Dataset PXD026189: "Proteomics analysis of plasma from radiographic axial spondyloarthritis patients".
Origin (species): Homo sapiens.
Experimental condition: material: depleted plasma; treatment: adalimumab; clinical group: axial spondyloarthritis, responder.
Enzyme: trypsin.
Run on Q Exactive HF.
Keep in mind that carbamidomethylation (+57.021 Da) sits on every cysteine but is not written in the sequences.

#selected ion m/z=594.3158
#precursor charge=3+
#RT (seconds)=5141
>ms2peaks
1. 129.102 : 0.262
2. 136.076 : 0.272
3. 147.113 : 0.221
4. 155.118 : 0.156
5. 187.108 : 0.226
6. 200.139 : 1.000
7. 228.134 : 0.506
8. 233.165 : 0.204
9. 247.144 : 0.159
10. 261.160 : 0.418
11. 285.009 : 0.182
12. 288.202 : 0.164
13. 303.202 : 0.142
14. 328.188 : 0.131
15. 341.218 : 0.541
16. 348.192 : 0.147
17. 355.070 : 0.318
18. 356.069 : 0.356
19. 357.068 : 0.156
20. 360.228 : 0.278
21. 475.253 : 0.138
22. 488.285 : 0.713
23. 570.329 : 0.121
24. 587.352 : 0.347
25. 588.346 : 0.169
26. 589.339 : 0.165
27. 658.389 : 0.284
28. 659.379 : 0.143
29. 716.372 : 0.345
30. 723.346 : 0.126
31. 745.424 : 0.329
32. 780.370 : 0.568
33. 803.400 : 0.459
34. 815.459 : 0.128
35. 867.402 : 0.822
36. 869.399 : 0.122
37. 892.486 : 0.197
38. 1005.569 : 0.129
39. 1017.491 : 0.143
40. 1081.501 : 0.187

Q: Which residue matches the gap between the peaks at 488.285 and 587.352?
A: Delta = 99.067; match: valine (V) (residue mass 99.068).

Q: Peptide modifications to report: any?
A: Yes, record oxidation on M12.

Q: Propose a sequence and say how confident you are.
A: NILFVIDVSGSM[Oxidation]WGVK - 99%

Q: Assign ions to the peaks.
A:
147.113	y(1) +K
303.202	y(3) +GV
723.346	y(6) +SM[Oxidation]W
780.370	y(7) +G
867.402	y(8) +S
1081.501	y(10) +DV
228.134	b(2) +NI
341.218	b(3) +L
488.285	b(4) +F
587.352	b(5) +V
815.459	b(7) +ID
129.102	y(1)-H2O
716.372	y(7)-CH4SO
803.400	y(8)-CH4SO
570.329	b(5)-NH3
200.139	a(2)
187.108	internal VS
233.165	internal LF-CO
247.144	internal FV
261.160	internal LF
328.188	internal VID
360.228	internal LFV
475.253	internal FVID

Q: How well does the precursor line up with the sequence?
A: Calculated m/z: 594.3149; error: +1.5 ppm.

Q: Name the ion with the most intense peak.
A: That's a(2) at m/z 200.139, in other words the first 2 residues (NI), charge 1+, minus CO.

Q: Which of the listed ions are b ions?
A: b2, b3, b4, b5 and b7.